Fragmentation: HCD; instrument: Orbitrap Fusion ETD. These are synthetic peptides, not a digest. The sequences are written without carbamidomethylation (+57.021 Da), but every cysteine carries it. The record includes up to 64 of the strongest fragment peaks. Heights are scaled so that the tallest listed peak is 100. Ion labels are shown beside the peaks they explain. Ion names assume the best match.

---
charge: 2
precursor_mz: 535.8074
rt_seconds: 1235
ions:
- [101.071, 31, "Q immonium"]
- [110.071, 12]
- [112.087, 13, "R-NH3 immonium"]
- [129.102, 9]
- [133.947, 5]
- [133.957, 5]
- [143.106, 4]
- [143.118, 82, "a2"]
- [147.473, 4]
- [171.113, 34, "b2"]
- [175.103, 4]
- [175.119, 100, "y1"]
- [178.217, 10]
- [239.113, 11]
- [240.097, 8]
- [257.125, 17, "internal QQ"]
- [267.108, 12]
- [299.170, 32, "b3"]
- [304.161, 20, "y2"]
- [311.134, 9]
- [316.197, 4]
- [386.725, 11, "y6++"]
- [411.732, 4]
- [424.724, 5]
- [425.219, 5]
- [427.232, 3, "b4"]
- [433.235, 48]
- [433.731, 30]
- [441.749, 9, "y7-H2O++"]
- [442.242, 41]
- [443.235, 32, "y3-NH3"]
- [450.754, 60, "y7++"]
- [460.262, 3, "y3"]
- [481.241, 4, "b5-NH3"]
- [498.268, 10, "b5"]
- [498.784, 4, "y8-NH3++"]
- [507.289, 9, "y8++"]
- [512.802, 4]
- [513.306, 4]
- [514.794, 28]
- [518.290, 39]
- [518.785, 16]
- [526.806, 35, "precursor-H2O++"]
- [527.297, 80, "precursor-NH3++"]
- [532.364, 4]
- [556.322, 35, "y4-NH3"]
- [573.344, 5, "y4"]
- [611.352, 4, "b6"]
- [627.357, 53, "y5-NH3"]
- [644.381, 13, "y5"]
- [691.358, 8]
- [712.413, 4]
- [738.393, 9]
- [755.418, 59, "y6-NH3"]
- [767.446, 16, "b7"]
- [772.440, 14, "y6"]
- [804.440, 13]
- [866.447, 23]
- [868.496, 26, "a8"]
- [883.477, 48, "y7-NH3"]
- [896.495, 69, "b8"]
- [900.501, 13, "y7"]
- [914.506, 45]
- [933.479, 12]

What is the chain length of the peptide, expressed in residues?
9 amino acid residues.

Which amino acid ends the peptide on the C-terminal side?
Arginine, symbol R.

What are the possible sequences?
GIQQALRER
Estimated confidence: 99%

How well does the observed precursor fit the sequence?
Expected m/z 535.8069; deviation +0.9 ppm.

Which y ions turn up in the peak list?
y1, y2, y3, y4, y5, y6, y7 and y8.